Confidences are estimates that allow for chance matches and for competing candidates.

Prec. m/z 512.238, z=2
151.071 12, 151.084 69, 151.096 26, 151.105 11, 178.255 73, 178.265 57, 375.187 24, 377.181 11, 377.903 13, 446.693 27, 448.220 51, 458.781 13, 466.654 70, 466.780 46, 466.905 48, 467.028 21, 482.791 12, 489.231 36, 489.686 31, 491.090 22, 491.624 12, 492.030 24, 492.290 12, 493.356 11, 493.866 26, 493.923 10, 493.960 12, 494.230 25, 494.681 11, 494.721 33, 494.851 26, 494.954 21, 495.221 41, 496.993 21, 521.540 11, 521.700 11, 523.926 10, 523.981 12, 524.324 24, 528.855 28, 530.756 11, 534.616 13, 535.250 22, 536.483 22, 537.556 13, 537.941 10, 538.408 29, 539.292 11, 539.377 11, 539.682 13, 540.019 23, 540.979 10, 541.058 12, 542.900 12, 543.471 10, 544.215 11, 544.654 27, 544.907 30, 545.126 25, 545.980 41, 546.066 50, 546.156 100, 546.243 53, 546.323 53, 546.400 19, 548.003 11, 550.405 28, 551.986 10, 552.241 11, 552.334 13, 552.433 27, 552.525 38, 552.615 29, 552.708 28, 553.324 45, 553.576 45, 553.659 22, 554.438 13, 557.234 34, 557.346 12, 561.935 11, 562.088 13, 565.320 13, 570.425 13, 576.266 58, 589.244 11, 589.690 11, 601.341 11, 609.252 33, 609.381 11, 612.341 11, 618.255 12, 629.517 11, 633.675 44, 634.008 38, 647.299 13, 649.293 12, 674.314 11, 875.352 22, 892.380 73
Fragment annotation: y3 +NEL 375.187, y4 +N 489.231, y5 +S 576.266, y6 +A 647.299, b3 +VYN 377.181, b4 +A 448.220, b5 +S 535.250, b6 +N 649.293, b8 +NE 892.380, b8-NH3 875.352
Candidate sequences:
1. VYNASNNEL | 0.90
Elemental formula: C43H66N12O17 | Intensity explained: 13% | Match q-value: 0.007 | Source protein: Small ribosomal subunit protein eS8 (RPS8, P62241) | Position in protein: 82-90 | Species: Homo sapiens | Order taken from the database: V1-N3, N7-E8

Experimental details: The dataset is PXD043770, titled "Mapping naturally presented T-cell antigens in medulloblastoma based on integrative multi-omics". The sample material stems from Homo sapiens. Experimental condition: material: brain tumor tissue; clinical group: medulloblastoma; extract: HLA class I immunoprecipitation (W6/32). No protease was used to prepare these peptides. Mass spectrometer Orbitrap Fusion Lumos, fragmentation CID.